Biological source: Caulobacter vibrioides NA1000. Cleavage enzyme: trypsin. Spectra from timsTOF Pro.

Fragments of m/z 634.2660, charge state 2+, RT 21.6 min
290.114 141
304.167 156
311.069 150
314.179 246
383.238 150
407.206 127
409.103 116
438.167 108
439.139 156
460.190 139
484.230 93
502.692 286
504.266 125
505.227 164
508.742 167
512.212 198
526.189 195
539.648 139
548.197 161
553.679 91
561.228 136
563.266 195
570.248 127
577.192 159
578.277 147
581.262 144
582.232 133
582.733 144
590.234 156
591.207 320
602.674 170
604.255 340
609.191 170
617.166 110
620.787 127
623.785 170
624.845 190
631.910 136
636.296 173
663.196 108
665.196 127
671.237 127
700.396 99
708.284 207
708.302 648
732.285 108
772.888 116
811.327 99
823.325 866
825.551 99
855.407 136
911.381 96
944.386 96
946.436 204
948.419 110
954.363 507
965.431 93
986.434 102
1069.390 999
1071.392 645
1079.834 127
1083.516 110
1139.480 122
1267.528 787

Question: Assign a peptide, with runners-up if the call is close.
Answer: VVDMDGDEMTR (prob. 99%)

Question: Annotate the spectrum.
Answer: 407.206 y3, 526.189 y9-H2O++, 708.302 y6, 732.285 b7, 823.325 y7, 954.363 y8, 1069.390 y9, 1267.528 p

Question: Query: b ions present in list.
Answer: b7.

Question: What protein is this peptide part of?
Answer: Isocitrate dehydrogenase [NADP] (CCNA_02607, A0A0H3C9I5), residues 10 to 20.

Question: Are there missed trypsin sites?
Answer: No missed cleavages.